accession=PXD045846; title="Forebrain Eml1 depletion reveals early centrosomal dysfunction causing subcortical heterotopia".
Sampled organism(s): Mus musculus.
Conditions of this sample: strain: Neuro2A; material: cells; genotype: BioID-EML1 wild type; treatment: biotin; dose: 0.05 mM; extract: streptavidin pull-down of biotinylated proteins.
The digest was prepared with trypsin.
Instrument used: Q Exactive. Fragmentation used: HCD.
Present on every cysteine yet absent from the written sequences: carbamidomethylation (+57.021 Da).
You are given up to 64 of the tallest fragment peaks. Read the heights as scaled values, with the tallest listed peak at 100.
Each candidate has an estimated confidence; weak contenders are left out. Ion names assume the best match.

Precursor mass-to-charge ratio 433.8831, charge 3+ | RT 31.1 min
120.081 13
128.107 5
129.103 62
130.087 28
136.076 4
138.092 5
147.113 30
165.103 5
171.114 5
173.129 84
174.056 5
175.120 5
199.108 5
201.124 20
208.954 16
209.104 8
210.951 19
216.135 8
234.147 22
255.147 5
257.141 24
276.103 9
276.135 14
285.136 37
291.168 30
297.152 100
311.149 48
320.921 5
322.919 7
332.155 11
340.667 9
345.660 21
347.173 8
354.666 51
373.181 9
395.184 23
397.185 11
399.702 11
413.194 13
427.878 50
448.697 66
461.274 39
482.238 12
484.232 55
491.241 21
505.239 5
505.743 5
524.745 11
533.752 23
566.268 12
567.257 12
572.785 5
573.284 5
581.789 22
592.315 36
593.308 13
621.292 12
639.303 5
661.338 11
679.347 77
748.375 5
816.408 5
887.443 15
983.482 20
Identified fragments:
y1	147.11
y2	234.15
y3	291.17
y5	461.27
y6	592.32
y7	679.35
y8	816.41
y9	887.44
y11^2+	581.79
b2	285.14
b3	413.19
b4	484.23
b5	621.29
b5^2+	311.15
b6^2+	354.67
b8^2+	448.70
b9^2+	505.24
b10^2+	533.75
y1-H2O	129.10
y1-NH3	130.09
y2-H2O	216.14
y7-H2O	661.34
y8-H2O^2+	399.70
y11-H2O^2+	572.79
b3-H2O	395.18
b6-H2O^2+	345.66
b10-H2O^2+	524.75
a2	257.14
precursor-H2O^3+	427.88
internal-GL	171.11
internal-AH	209.10
internal-SMG	276.10
internal-FQ	276.14
internal-FQA	347.17
imm(F)	120.08
b9^2+ iso1	505.74
y11-H2O^2+ iso1	573.28
Proposed sequence: HFQAHSMGLGSK
Match probability: 90%
Modifications: none; Calculated mass: 1298.6190 Da; Bond coverage: 11 of 11; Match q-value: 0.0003; Specificity: one end was not made by the enzyme; Residues whose order the peaks leave open: none